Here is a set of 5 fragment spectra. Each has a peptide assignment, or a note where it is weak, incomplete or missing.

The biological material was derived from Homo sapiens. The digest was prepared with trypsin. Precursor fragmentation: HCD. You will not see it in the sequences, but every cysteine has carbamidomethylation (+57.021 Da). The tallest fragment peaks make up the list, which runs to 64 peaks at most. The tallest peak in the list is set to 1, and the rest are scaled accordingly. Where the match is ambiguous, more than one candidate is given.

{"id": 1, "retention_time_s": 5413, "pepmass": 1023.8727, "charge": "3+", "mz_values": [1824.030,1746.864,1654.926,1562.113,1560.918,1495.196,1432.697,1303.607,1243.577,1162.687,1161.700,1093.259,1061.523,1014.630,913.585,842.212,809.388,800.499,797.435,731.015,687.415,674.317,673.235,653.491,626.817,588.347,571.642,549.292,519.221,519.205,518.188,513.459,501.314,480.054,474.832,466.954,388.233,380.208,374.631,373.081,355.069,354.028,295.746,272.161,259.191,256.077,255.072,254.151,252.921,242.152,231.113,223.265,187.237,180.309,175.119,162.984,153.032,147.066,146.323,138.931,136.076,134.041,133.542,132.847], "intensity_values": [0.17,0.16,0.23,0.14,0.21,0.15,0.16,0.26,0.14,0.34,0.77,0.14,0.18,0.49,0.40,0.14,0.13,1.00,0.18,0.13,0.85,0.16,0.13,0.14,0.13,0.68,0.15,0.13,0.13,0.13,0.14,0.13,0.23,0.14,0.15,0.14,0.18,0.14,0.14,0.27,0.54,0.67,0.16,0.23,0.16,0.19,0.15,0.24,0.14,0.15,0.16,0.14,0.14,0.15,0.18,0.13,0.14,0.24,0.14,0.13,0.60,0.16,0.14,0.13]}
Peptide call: LSALECLEGMAAGLYSELFTLLVSLVNR
Confidence: 0.90
Modifications: only the fixed ones; Protein match: Unconventional myosin-XVIIIa (MYO18A, Q92614); Protein positions: 746-773; Order not fixed by the main ion series: L1-A3, L4-C6, L7-A12, L14-L18, V26-N27
What each peak is:
| m/z | ion |
|---|---|
| 175.119 | y(1) |
| 388.233 | y(3) |
| 501.314 | y(4) |
| 588.347 | y(5) |
| 687.415 | y(6) |
| 800.499 | y(7) |
| 913.585 | y(8) |
| 1014.630 | y(9) |
| 1161.700 | y(10) |
| 1824.030 | y(16) |
| 272.161 | b(3) |
| 674.317 | b(6) |
| 1303.607 | b(13) |
| 254.151 | b(3)-H2O |
| 242.152 | int. AGL |
| 136.076 | imm. Y |

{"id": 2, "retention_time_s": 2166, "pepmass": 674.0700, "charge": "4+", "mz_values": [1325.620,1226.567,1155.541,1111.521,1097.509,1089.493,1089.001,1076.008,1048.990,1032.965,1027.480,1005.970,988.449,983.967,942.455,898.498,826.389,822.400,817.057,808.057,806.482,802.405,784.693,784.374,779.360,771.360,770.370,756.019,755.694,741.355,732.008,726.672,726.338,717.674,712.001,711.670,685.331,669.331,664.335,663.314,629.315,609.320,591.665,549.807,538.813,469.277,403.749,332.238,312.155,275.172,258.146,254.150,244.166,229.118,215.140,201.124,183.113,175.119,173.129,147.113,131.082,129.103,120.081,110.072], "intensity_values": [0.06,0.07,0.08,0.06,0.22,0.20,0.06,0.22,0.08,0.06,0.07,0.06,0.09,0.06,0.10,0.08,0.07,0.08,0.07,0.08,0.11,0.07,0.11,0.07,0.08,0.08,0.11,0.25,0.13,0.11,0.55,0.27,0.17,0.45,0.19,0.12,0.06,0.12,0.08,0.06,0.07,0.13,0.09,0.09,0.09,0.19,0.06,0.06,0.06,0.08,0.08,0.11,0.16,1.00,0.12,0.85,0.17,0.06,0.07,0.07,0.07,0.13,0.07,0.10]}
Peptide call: VEISAPSN(+0.98)FEHRVHTGFDQHEQK
Confidence: 0.98
Modifications: deamidation on N8; Protein match: Serine/threonine-protein kinase PAK 4 (PAK4, O96013); Protein positions: 9-31; Order not fixed by the main ion series: V1-E2, S7-H11, G16-F17, Q19-E21
What each peak is:
| m/z | ion |
|---|---|
| 147.113 | y(1) |
| 275.172 | y(2) |
| 669.331 | y(5) |
| 784.374 | y(6) |
| 988.449 | y(8) |
| 1089.493 | y(9) |
| 1226.567 | y(10) |
| 1325.620 | y(11) |
| 663.314 | y(11) 2+ |
| 741.355 | y(12) 2+ |
| 1048.990 | y(17) 2+ |
| 1097.509 | y(18) 2+ |
| 732.008 | y(18) 3+ |
| 755.694 | y(19) 3+ |
| 784.693 | y(20) 3+ |
| 822.400 | y(21) 3+ |
| 229.118 | b(2) |
| 129.103 | y(1)-H2O |
| 258.146 | y(2)-NH3 |
| 1089.001 | y(18)-NH3 2+ |
| 201.124 | a(2) |
| 110.072 | imm. H |
| 120.081 | imm. F |

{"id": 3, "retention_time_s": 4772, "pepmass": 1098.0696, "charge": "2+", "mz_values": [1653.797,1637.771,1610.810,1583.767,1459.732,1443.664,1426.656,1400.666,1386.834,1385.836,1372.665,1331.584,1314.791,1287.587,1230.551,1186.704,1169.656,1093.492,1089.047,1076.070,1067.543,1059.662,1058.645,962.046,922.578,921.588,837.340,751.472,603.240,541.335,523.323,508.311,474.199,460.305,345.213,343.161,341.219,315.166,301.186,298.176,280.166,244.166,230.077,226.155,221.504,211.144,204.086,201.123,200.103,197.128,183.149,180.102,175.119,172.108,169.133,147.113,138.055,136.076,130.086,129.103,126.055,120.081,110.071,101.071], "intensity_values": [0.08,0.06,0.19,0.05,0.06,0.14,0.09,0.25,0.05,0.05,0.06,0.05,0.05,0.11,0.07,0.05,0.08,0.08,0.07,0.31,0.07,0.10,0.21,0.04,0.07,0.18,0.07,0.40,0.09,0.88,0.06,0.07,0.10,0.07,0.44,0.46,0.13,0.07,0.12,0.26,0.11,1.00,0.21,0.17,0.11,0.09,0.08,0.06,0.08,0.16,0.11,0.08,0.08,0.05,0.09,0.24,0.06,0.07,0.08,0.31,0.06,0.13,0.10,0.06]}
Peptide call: (+43.01)-NDLMEYAKQHGIPIPVTPK isolated at M+1
Confidence: 0.90
Modifications: carbamylation on the N-terminus; Protein match: Argininosuccinate synthase (ASS1, P00966); Protein positions: 158-176; Order not fixed by the main ion series: N1-Y6, G11-I12, P13-I14, P15-V16
What each peak is:
| m/z | ion |
|---|---|
| 147.113 | y(1) |
| 244.166 | y(2) |
| 345.213 | y(3) |
| 541.335 | y(5) |
| 751.472 | y(7) |
| 921.588 | y(9) |
| 1058.645 | y(10) |
| 1186.704 | y(11) |
| 1314.791 | y(12) |
| 1385.836 | y(13) |
| 1443.664 | b(12) |
| 1653.797 | b(14) |
| 129.103 | y(1)-H2O |
| 130.086 | y(1)-NH3 |
| 226.155 | y(2)-H2O |
| 523.323 | y(5)-H2O |
| 1169.656 | y(11)-NH3 |
| 1426.656 | b(12)-NH3 |
| 1089.047 | precursor-NH3 2+ |
| 169.133 | int. PV-CO |
| 183.149 | int. IP-CO |
| 197.128 | int. PV |
| 201.123 | int. VT |
| 211.144 | int. IP |
| 280.166 | int. PVT-H2O |
| 298.176 | int. PVT |
| 508.311 | int. PIPVT |
| 101.071 | imm. Q |
| 110.071 | imm. H |
| 136.076 | imm. Y |
| 1386.834 | y(13) 13C |

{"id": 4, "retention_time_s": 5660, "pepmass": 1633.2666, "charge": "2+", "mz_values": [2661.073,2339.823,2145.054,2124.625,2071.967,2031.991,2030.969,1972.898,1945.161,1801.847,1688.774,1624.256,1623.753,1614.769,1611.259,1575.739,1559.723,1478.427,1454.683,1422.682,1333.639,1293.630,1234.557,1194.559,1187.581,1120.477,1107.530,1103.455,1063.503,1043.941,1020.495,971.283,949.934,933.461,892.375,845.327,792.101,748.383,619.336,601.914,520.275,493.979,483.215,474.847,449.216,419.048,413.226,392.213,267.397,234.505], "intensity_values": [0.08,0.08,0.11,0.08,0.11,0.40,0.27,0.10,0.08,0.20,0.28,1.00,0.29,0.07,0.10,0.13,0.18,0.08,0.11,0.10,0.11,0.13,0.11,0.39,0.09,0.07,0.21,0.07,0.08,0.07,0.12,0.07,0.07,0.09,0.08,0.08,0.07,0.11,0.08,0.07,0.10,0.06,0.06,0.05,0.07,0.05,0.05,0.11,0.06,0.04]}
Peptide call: DIENQYETQITQ(+0.98)IEHEVSSSGQEVQSSAK
Confidence: 0.60
Competing matches: DIENQYETQITQIEHEVSSSGQEVQSSAK isolated at M+1 [0.20]; DIENQYETQ(+0.98)ITQIEHEVSSSGQEVQSSAK [0.10]
Protein match: Keratin, type I cytoskeletal 9 (KRT9, P35527); Protein positions: 340-368
What each peak is (best match):
| m/z | ion |
|---|---|
| 392.213 | y(4) |
| 520.275 | y(5) |
| 619.336 | y(6) |
| 748.383 | y(7) |
| 933.461 | y(9) |
| 1020.495 | y(10) |
| 1107.530 | y(11) |
| 1194.559 | y(12) |
| 1293.630 | y(13) |
| 1422.682 | y(14) |
| 1559.723 | y(15) |
| 1688.774 | y(16) |
| 1801.847 | y(17) |
| 2145.054 | y(20) |
| 1187.581 | y(22) 2+ |
| 1333.639 | y(24) 2+ |
| 1454.683 | y(26) 2+ |
| 1575.739 | y(28) 2+ |
| 892.375 | b(7) |
| 1234.557 | b(10) |
| 1972.898 | b(16) |
| 2071.967 | b(17) |
| 1103.455 | b(9)-H2O |
| 1624.256 | precursor-H2O 2+ |

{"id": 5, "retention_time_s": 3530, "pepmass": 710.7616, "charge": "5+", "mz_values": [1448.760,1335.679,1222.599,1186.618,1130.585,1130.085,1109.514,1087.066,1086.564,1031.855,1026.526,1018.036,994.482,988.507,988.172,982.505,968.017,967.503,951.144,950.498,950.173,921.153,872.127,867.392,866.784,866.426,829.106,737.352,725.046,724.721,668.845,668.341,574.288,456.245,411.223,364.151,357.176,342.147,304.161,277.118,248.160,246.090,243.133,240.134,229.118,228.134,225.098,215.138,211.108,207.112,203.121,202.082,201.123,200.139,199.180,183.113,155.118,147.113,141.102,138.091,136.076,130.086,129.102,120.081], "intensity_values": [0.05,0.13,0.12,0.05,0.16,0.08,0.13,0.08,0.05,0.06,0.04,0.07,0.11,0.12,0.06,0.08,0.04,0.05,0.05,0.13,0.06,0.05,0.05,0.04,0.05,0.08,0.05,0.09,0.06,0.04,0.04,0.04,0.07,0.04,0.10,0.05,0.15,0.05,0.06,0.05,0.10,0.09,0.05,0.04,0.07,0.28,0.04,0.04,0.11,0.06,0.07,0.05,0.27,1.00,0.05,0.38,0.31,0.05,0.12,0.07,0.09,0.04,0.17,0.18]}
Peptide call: NIEVMNSFELLSHTVEEKIIIDKEYYYTK isolated at M+1
Confidence: 0.85
Modifications: none; Protein match: COP9 signalosome complex subunit 6 (COPS6, Q7L5N1); Protein positions: 80-108; Order not fixed by the main ion series: N1-I2, N6-S7, V15-K18, K23-E24
What each peak is:
| m/z | ion |
|---|---|
| 147.113 | y(1) |
| 248.160 | y(2) |
| 411.223 | y(3) |
| 574.288 | y(4) |
| 737.352 | y(5) |
| 994.482 | y(7) |
| 1109.514 | y(8) |
| 1222.599 | y(9) |
| 1335.679 | y(10) |
| 668.341 | y(10) 2+ |
| 1448.760 | y(11) |
| 967.503 | y(15) 2+ |
| 1018.036 | y(16) 2+ |
| 1086.564 | y(17) 2+ |
| 724.721 | y(17) 3+ |
| 1130.085 | y(18) 2+ |
| 1186.618 | y(19) 2+ |
| 829.106 | y(20) 3+ |
| 872.127 | y(21) 3+ |
| 921.153 | y(22) 3+ |
| 988.172 | y(24) 3+ |
| 1031.855 | y(25) 3+ |
| 228.134 | b(2) |
| 357.176 | b(3) |
| 456.245 | b(4) |
| 129.102 | y(1)-H2O |
| 130.086 | y(1)-NH3 |
| 211.108 | b(2)-NH3 |
| 200.139 | a(2) |
| 183.113 | int. LS-H2O |
| 201.123 | int. LS |
| 202.082 | int. NS |
| 215.138 | int. IE-CO |
| 225.098 | int. SH |
| 229.118 | int. EV |
| 243.133 | int. IE |
| 246.090 | int. MN |
| 277.118 | int. FE |
| 364.151 | int. SFE |
| 120.081 | imm. F |
| 136.076 | imm. Y |
| 668.845 | y(10) 2+ 13C |
| 988.507 | y(24) 3+ 13C |
| 1087.066 | y(17) 2+ 13C |
| 1130.585 | y(18) 2+ 13C |